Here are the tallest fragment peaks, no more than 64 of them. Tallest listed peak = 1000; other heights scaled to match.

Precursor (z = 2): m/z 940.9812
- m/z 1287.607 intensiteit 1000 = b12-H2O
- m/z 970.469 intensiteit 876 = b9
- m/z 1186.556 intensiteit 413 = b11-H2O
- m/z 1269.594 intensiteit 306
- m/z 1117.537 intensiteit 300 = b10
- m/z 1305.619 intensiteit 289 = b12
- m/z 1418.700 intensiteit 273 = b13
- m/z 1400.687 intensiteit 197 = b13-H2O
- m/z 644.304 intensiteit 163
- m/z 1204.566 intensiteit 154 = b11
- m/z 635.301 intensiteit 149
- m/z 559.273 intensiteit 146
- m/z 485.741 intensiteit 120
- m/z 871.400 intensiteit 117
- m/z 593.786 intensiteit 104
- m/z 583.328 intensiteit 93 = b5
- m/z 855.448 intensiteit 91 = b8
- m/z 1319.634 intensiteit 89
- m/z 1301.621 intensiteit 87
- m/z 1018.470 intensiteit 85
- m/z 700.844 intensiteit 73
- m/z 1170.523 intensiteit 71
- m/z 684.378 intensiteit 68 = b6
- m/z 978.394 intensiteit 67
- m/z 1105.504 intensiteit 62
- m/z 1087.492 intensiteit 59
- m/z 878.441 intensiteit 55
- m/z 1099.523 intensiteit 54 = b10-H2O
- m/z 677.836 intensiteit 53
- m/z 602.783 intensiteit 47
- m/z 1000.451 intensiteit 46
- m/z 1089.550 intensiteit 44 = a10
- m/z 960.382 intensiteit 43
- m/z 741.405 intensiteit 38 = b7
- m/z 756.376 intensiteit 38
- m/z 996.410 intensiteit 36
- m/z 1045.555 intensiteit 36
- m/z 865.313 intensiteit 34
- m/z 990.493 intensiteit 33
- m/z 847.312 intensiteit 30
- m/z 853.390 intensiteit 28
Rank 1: VPIIC(cam)TGNDFSTLYAPL
Match probability: 0.98
Monoisotopic mass: 1879.9390 Da
Error: +4.7 ppm
Intensity explained: 64%
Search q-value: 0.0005
Measured neutral mass: 1879.948 Da
Termini: one end was not made by the enzyme

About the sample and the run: The biological material was derived from Arabidopsis thaliana. Recorded for this sample: material: rosette leaf, StrepTactin affinity eluate. Enzyme: trypsin. The instrument used was Q Exactive.